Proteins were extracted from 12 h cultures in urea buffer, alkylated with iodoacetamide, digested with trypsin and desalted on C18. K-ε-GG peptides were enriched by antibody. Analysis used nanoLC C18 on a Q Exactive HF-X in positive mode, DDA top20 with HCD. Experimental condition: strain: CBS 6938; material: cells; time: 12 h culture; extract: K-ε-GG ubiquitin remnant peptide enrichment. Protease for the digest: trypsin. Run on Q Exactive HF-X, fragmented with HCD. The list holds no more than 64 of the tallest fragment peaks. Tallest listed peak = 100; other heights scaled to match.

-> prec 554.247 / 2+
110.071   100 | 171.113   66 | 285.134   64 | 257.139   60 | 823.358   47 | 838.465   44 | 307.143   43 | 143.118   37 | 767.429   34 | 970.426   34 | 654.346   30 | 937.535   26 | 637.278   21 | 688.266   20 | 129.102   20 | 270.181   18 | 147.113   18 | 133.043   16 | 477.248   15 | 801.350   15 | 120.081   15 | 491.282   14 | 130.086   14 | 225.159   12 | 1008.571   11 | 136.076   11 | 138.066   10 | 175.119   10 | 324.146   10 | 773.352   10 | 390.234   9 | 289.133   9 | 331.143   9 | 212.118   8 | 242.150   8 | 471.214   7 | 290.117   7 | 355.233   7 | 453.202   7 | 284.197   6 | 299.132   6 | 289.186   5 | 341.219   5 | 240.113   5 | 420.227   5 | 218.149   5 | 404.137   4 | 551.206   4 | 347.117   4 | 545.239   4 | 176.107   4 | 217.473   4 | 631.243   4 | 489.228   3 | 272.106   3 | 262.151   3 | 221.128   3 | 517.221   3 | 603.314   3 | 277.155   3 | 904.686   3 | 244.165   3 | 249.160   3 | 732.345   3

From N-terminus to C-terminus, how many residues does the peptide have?
Its length is 8 residues.

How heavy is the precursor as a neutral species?
1106.479 Da, obtained as 2 × (m/z − 1.00728).

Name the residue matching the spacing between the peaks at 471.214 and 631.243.
The peaks are 160.029 apart, matching cysteine (C) with carbamidomethylation with residue mass 160.031.

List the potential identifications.
HFWC[Carbamidomethyl]GLC[Carbamidomethyl]K
Match probability: 0.99

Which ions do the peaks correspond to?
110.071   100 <H immonium> | 171.113   66 <n/a> | 285.134   64 <b2> | 257.139   60 <a2> | 823.358   47 <y6> | 838.465   44 <n/a> | 307.143   43 <y2> | 143.118   37 <n/a> | 767.429   34 <n/a> | 970.426   34 <y7> | 654.346   30 <n/a> | 937.535   26 <n/a> | 637.278   21 <y5> | 688.266   20 <b5> | 129.102   20 <y1-18> | 270.181   18 <n/a> | 147.113   18 <y1> | 133.043   16 <C(cam) immonium> | 477.248   15 <y4> | 801.350   15 <b6> | 120.081   15 <F immonium> | 491.282   14 <n/a> | 130.086   14 <y1-17> | 225.159   12 <n/a> | 1008.571   11 <n/a> | 136.076   11 <n/a> | 138.066   10 <n/a> | 175.119   10 <n/a> | 324.146   10 <n/a> | 773.352   10 <a6> | 390.234   9 <n/a> | 289.133   9 <y2-18> | 331.143   9 <internal C[Carbamidomethyl]GL> | 212.118   8 <n/a> | 242.150   8 <n/a> | 471.214   7 <b3> | 290.117   7 <y2-17> | 355.233   7 <n/a> | 453.202   7 <b3-18> | 284.197   6 <n/a> | 299.132   6 <n/a> | 289.186   5 <n/a> | 341.219   5 <n/a> | 240.113   5 <n/a> | 420.227   5 <y3> | 218.149   5 <n/a> | 404.137   4 <internal WC[Carbamidomethyl]G> | 551.206   4 <internal FWC[Carbamidomethyl]G> | 347.117   4 <internal WC[Carbamidomethyl]> | 545.239   4 <p-18^2> | 176.107   4 <n/a> | 217.473   4 <n/a> | 631.243   4 <b4> | 489.228   3 <n/a> | 272.106   3 <n/a> | 262.151   3 <n/a> | 221.128   3 <n/a> | 517.221   3 <internal WC[Carbamidomethyl]GL> | 603.314   3 <n/a> | 277.155   3 <n/a> | 904.686   3 <n/a> | 244.165   3 <n/a> | 249.160   3 <n/a> | 732.345   3 <n/a>
Likely interfering peptide: VAVALYTTAAK, charge 2, m/z 554.32; its peaks: b2 171.11, y2 218.15, b3 270.18, y3 289.19, b4 341.22, y4 390.23, y5 491.28, y6 654.35, y7 767.43, y8 838.47, y9 937.54, y10 1008.57